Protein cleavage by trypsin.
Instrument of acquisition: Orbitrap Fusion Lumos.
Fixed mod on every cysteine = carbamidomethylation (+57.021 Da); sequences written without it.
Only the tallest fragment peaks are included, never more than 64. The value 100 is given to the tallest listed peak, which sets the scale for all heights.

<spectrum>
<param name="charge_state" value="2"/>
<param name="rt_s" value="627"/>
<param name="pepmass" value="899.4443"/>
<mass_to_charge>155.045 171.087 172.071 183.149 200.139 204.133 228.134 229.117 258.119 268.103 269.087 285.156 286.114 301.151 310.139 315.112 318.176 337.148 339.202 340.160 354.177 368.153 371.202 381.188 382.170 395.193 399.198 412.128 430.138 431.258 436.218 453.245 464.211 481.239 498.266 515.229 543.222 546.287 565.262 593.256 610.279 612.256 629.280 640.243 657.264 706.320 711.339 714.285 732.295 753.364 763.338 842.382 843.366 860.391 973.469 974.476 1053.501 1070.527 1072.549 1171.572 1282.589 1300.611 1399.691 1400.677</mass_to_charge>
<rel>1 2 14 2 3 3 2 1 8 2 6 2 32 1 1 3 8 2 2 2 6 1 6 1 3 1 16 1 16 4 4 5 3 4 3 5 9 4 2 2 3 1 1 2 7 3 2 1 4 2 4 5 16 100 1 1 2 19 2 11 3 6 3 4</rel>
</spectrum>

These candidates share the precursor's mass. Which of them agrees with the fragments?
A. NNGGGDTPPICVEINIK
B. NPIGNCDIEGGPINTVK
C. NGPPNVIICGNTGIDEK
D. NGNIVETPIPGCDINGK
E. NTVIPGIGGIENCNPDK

The answer is D. Matching b and y ions: 1 for A, 0 for B, 1 for C, 16 for D and 0 for E.

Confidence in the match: very high, 99%
Interpreted peaks:
ion	m/z
y2	204.13
y3	318.18
y4	431.26
y5	546.29
y6	706.32
y7	763.34
y8	860.39
y9	973.47
y10	1070.53
y11	1171.57
y12	1300.61
y13	1399.69
b2	172.07
b3	286.11
b4	399.20
b5	498.27
y3-NH3	301.15
y8-H2O	842.38
y8-NH3	843.37
y10-NH3	1053.50
b2-NH3	155.05
b3-H2O	268.10
b3-NH3	269.09
b4-H2O	381.19
b4-NH3	382.17
b5-NH3	481.24
b6-NH3	610.28
a3	258.12
a4	371.20
internal NI-CO	200.14
internal NI	228.13
internal VE	229.12
internal GNI	285.16
internal PGC	315.11
internal PGCD	430.14
internal PGCDI	543.22
internal PGCDIN	657.26
y9 M+1	974.48